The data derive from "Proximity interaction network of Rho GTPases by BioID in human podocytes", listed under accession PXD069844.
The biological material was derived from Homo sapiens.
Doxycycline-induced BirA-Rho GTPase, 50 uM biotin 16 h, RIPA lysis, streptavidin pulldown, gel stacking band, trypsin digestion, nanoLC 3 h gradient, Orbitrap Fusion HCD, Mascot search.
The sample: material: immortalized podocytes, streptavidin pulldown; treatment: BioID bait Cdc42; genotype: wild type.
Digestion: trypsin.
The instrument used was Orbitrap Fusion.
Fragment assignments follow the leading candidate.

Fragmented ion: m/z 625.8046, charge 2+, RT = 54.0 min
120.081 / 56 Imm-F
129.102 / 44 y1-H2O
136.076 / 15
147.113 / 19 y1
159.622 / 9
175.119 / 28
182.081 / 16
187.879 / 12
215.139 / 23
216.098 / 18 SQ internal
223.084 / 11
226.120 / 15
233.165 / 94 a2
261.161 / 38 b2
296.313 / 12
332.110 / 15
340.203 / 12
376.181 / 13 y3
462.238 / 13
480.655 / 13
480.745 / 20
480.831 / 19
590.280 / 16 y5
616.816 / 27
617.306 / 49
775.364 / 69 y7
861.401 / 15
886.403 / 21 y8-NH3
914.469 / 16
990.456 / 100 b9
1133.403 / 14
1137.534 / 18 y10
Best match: LFSQGQDVS(fo)NK
Assignment confidence: very low
Alternative assignments: none found